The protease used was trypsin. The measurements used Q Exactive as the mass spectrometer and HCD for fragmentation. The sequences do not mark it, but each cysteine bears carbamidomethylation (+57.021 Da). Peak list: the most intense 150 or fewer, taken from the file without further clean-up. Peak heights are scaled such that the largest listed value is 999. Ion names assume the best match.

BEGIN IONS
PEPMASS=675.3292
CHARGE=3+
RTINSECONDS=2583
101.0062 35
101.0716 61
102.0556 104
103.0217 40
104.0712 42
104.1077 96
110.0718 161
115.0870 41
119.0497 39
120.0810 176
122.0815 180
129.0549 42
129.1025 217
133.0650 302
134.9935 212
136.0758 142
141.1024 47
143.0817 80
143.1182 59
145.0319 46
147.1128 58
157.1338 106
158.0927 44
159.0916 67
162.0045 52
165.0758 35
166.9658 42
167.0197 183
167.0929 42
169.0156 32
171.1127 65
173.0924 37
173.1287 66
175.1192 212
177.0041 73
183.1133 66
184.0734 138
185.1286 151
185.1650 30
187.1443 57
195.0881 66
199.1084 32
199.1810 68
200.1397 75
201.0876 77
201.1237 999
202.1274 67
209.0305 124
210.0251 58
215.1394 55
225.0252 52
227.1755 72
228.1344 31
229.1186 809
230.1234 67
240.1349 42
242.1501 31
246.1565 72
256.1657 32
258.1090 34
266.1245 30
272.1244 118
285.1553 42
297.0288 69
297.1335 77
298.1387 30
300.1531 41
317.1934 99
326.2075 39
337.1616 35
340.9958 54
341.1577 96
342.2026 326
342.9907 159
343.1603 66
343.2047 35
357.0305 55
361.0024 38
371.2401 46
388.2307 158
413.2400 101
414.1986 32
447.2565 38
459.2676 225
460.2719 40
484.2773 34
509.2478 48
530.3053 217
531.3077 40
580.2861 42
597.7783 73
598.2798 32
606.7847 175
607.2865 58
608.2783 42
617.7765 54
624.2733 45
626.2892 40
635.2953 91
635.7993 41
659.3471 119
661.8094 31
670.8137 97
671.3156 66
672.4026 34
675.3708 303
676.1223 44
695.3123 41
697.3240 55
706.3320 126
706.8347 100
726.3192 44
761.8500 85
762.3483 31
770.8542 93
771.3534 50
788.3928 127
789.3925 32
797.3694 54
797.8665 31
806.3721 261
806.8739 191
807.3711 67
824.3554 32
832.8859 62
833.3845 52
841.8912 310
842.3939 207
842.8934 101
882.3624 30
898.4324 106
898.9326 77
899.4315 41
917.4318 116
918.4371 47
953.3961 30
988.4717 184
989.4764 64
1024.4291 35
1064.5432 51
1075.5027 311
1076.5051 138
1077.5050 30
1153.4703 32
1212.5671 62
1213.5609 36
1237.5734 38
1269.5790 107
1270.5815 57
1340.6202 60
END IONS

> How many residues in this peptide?
21 amino acid residues.

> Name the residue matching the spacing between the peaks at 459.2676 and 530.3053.
gap=71.0377; residue=alanine (A); residue mass=71.0371

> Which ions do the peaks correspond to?
201.1237 -> a2 | 229.1186 -> b2 | 342.2026 -> b3 | 1075.5027 -> y11 | 841.8912 -> y18 2+ | 806.3721 -> y17 2+ | 459.2676 -> y5 | 530.3053 -> y6 | 175.1192 -> y1 | 842.3939 -> y18 2+ M+1 | 806.8739 -> y17 2+ M+1 | 988.4717 -> y10 | 606.7847 -> y12 2+ | 110.0718 -> immonium H | 388.2307 -> y4 | 185.1286 -> LA internal | 1076.5051 -> y11 M+1 | 788.3928 -> y8 | 706.3320 -> y15 2+ | 659.3471 -> y7 | 272.1244 -> AAE internal | 917.4318 -> y9 | 1269.5790 -> y13 | 898.4324 -> y19 2+ | 157.1338 -> LA-CO internal | 102.0556 -> immonium E | 842.8934 -> y18 2+ M+2 | 413.2400 -> b4 | 706.8347 -> y15 2+ M+1 | 317.1934 -> y3 | 670.8137 -> y14 2+ | 770.8542 -> y16 2+ | 635.2953 -> y13 2+ | 761.8500 -> y16-H2O 2+ | 143.0817 -> AA internal | 898.9326 -> y19 2+ M+1 | 201.0876 -> AE internal | 597.7783 -> y12-H2O 2+ | 227.1755 -> LL internal | 246.1565 -> y2 | 199.1810 -> LL-CO internal | 230.1234 -> b2 M+1 | 202.1274 -> a2 M+1 | 807.3711 -> y17 2+ M+2 | 343.1603 -> AAEA internal | 195.0881 -> GH internal | 671.3156 -> y14 2+ M+1 | 989.4764 -> y10 M+1 | 1212.5671 -> y12 | 832.8859 -> y18-H2O 2+ | 1340.6202 -> y14 | 607.2865 -> y12 2+ M+1 | 1270.5815 -> y13 M+1 | 697.3240 -> y15-H2O 2+ | 797.3694 -> y17-H2O 2+ | 833.3845 -> y18-H2O 2+ M+1 | 771.3534 -> y16 2+ M+1 | 918.4371 -> y9 M+1 | 158.0927 -> y1-NH3 | 167.0929 -> GH-CO internal | 285.1553 -> AAAA internal | 635.7993 -> y13 2+ M+1 | 899.4315 -> y19 2+ M+2 | 115.0870 -> AA-CO internal | 460.2719 -> y5 M+1 | 531.3077 -> y6 M+1 | 626.2892 -> y13-H2O 2+ | 173.0924 -> AE-CO internal | 1213.5609 -> y12 M+1 | 337.1616 -> AAGH internal | 343.2047 -> b3 M+1 | 484.2773 -> b5 | 598.2798 -> y12-H2O 2+ M+1 | 789.3925 -> y8 M+1 | 256.1657 -> LAA internal | 762.3483 -> y16-H2O 2+ M+1 | 661.8094 -> y14-H2O 2+ | 797.8665 -> y17-H2O 2+ M+1 | 266.1245 -> AGH internal | 1077.5050 -> y11 M+2

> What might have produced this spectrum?
DLLAAEAAGHSAEEEAAAAAR
Match confidence: 99%

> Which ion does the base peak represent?
The ion observed at m/z 201.1237 is a2. It represents the first 2 residues (DL), charge 1+, minus CO.

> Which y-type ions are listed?
y1, y2, y3, y4, y5, y6, y7, y8, y9, y10, y11, y12, y13, y14, y15, y16, y17, y18 and y19.

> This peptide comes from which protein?
DUF2040 domain-containing protein (A0A1I8HPP6), residues 322 to 342 (shared; other genes: 4).

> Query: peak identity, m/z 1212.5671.
The peak at m/z 1212.5671 is y12: the last 12 residues (HSAEEEAAAAAR), charge 1+.